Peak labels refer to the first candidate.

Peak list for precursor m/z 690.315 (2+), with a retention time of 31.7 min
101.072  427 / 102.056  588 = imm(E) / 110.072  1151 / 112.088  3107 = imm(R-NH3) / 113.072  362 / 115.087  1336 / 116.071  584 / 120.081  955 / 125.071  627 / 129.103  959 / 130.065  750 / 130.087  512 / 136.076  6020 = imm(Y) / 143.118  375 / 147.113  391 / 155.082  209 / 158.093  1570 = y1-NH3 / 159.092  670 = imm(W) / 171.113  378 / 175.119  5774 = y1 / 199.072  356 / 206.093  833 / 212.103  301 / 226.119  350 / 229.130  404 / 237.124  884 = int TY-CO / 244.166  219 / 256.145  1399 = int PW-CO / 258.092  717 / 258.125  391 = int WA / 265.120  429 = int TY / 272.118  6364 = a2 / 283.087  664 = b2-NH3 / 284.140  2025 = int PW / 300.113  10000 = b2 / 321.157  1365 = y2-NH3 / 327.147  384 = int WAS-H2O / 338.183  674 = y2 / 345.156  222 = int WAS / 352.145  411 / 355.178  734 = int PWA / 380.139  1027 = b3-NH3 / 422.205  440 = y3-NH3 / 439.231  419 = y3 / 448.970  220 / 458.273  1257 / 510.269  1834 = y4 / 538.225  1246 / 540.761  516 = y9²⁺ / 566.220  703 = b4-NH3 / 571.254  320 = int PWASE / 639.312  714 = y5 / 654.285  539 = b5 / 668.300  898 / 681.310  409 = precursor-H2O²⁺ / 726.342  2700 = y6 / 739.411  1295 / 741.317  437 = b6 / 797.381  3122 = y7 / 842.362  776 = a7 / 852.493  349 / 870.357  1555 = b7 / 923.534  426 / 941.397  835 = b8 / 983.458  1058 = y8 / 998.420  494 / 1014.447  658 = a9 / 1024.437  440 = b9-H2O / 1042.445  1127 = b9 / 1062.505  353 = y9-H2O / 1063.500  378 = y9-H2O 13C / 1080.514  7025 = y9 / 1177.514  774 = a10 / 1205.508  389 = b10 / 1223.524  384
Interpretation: C[+39.9949]RPWASEATYR 75%

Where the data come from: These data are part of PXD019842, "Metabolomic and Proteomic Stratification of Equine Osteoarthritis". The origin of the sample is Equus caballus. Conditions of this sample: material: synovial fluid; extract: native (no depletion). Cleavage enzyme: trypsin. MS/MS acquired on Q Exactive.